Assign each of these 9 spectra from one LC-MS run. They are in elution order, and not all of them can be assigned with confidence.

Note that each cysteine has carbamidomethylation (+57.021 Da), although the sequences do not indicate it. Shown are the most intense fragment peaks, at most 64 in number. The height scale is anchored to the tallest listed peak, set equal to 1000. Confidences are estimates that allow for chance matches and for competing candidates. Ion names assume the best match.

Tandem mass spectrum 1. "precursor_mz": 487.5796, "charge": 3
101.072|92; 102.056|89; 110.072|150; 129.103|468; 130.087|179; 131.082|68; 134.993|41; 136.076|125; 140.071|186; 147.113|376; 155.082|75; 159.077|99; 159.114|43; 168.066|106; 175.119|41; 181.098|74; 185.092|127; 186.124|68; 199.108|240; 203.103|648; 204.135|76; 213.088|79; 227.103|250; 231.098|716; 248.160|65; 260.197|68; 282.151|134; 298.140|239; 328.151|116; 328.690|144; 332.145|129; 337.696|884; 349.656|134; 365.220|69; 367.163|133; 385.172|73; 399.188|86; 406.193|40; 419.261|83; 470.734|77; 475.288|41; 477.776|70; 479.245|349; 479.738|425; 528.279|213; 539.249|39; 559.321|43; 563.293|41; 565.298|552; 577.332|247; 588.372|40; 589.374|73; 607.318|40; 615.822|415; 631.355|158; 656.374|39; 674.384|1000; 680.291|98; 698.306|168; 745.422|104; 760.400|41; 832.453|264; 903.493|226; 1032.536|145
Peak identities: no ion series assigned
Assignment: no peptide assigned

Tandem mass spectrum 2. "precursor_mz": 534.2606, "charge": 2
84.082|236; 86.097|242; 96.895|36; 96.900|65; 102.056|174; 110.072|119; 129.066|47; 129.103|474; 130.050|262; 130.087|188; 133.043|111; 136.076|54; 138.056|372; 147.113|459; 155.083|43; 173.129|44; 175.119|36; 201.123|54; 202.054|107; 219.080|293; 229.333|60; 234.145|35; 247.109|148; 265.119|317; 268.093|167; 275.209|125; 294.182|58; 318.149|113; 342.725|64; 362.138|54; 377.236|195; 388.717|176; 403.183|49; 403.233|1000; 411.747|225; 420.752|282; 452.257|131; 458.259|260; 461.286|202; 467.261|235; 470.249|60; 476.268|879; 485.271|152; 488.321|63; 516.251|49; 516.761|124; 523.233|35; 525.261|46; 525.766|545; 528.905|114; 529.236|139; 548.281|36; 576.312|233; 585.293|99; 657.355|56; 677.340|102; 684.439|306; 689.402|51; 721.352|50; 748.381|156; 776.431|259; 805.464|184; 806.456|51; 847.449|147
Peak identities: no ion series assigned
Assignment: no peptide assigned

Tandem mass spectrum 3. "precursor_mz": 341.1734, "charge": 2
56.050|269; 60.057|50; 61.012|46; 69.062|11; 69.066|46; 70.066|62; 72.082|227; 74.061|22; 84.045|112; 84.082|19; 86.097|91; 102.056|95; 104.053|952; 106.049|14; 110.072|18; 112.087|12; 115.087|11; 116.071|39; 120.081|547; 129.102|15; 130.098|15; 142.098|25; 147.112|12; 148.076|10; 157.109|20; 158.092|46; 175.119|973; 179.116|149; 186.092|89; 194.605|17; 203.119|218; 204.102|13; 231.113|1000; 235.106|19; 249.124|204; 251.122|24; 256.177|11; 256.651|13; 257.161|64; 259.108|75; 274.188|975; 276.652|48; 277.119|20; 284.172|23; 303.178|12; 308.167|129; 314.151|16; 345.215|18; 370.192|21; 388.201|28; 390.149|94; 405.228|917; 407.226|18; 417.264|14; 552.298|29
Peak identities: no ion series assigned
Assignment: no reliable match

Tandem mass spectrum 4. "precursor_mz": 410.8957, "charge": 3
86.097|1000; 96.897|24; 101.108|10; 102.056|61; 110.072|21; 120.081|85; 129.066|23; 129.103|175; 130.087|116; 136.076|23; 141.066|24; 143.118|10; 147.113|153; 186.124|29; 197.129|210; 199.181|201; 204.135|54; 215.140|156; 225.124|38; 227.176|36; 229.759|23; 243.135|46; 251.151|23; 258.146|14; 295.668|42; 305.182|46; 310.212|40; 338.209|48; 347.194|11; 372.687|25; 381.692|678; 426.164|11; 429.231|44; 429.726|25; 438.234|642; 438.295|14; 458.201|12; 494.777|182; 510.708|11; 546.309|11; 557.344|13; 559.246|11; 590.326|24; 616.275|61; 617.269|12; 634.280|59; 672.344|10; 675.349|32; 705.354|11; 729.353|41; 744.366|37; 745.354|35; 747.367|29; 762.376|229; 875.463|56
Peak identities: no ion series assigned
Assignment: unassigned

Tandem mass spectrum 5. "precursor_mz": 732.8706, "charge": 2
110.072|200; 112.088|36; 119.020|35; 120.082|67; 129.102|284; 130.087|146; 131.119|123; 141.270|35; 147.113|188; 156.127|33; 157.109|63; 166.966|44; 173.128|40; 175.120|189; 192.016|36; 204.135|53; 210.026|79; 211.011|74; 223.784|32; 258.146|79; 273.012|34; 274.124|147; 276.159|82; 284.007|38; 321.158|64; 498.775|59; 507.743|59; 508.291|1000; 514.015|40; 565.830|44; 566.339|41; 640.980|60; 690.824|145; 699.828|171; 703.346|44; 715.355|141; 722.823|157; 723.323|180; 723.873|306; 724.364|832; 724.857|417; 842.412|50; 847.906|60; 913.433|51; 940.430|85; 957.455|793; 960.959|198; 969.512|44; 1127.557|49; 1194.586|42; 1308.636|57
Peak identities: immonium H = 110.07, immonium R-NH3 = 112.09, y1-H2O = 157.11, y1 = 175.12, y2-NH3 = 321.16, b9(2+) = 507.74, y4 = 508.29, precursor-H2O(2+) = 723.87, precursor-NH3(2+) = 724.36, b8-NH3 = 940.43, b8 = 957.46, b10 = 1127.56, y10 = 1194.59, y11 = 1308.64
Assignment: RNYSHALDGLYR - 95%

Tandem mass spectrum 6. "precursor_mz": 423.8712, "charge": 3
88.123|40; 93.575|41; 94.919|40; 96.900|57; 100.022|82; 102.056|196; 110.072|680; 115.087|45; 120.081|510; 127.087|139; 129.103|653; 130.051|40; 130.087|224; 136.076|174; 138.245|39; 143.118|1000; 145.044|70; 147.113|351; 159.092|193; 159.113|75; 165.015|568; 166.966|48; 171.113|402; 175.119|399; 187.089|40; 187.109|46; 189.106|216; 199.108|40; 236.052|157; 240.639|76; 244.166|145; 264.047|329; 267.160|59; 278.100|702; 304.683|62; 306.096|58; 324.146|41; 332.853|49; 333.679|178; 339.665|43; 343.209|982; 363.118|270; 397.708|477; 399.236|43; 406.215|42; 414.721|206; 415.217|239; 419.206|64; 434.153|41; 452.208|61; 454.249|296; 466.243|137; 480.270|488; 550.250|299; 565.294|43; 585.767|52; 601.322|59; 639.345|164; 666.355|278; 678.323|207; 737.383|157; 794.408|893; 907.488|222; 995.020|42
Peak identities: no ion series assigned
Assignment: no reliable match

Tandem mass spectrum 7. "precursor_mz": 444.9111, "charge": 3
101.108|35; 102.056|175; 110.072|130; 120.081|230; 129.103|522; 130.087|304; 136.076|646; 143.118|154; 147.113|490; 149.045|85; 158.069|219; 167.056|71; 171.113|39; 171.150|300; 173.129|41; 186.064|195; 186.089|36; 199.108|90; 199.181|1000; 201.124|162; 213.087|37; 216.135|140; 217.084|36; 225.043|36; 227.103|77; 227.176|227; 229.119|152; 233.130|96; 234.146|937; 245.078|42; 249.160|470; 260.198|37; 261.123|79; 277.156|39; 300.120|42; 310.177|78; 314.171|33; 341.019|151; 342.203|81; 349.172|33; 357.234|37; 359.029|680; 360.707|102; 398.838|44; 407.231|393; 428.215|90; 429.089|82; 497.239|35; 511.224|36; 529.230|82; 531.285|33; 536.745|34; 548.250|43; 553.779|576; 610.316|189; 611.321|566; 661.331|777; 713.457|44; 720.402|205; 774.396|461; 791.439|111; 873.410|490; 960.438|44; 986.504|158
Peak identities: no ion series assigned
Assignment: not identified

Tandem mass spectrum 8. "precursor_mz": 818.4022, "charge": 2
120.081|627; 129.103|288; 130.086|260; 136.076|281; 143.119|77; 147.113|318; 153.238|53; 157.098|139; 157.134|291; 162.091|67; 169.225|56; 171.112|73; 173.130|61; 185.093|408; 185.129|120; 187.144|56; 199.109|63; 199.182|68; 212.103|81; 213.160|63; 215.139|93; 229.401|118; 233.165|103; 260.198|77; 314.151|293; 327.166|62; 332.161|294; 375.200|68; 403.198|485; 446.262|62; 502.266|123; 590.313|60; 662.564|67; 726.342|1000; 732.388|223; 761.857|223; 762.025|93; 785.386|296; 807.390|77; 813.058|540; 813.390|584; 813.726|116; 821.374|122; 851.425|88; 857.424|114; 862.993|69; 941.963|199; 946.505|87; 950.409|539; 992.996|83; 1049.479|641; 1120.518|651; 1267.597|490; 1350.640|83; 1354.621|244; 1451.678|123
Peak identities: no ion series assigned
Assignment: no reliable match

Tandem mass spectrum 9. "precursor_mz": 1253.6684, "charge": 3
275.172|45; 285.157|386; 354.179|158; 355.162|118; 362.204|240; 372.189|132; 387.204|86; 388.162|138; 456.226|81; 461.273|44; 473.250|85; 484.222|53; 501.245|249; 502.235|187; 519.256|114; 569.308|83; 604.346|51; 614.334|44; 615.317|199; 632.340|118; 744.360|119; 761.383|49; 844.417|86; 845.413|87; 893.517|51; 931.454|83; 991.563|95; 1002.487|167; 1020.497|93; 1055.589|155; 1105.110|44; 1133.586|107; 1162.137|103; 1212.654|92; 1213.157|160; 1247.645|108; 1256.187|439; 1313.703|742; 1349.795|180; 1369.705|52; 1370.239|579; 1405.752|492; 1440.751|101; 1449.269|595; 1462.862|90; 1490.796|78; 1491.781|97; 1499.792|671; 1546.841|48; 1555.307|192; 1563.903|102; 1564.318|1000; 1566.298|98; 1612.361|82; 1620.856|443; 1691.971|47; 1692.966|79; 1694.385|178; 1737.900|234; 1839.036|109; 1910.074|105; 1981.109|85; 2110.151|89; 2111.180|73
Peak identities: no ion series assigned
Assignment: no reliable match

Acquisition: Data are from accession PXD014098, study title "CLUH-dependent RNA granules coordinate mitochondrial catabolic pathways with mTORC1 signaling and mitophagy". The sample material stems from Mus musculus. Experimental condition: material: primary hepatocytes; genotype: liver-specific Cluh knockout. Proteolytic enzyme: trypsin. These are HCD spectra acquired on Q Exactive.